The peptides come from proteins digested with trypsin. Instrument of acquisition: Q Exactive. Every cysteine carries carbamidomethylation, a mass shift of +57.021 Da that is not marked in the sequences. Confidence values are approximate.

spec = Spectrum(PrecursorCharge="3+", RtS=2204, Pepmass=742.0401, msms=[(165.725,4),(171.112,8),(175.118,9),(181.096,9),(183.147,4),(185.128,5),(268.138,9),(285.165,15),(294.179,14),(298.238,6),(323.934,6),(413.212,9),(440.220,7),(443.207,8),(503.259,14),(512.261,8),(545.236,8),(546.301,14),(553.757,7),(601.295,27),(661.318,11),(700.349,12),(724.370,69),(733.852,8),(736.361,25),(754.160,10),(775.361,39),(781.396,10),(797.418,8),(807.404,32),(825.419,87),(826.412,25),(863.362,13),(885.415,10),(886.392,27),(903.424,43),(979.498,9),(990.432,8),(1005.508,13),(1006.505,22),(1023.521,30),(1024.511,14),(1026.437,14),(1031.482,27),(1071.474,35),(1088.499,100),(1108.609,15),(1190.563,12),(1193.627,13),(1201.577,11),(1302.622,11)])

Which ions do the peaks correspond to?
y(1)+ at 175.118 | y(4)+ at 546.301 | y(5)+ at 661.318 | y(6)+ at 775.361 | y(7)+ at 903.424 | y(8)+ at 1031.482 | y(9)+ at 1088.499 | y(10)+ at 1201.577 | y(10)++ at 601.295 | y(11)+ at 1302.622 | y(12)++ at 700.349 | b(2)+ at 285.165 | b(7)+ at 724.370 | b(8)+ at 825.419 | b(8)++ at 413.212 | b(10)+ at 1023.521 | b(10)++ at 512.261 | b(12)+ at 1193.627 | y(7)-H2O+ at 885.415 | y(7)-NH3+ at 886.392 | y(7)-H2O++ at 443.207 | y(9)-NH3+ at 1071.474 | b(2)-NH3+ at 268.138 | b(8)-H2O+ at 807.404 | b(10)-H2O+ at 1005.508 | b(10)-NH3+ at 1006.505 | b(10)-H2O++ at 503.259 | a(8)+ at 797.418 | p-NH3+++ at 736.361 | int. IG at 171.112

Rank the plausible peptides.
- QRPIGGDTPTLGQQNDENKR	firm, 98%

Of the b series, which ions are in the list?
b2, b7, b8, b10 and b12.

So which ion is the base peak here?
What appears at m/z 1088.499 is y(9)+, namely the last 9 residues (GQQNDENKR), charge 1+.

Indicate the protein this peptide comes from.
Dystrophin, isoforms A/C/F/G/H,Dystrophin-related protein 2,Utrophin,Dystrophin,Dystrophin, isoform E,Dystrophin, isoform B,Dystrophin, isoform D (MEDL_12106, A0A8S3QP07), residues 108 to 127.

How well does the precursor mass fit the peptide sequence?
Computed m/z 742.0403, giving -0.3 ppm error.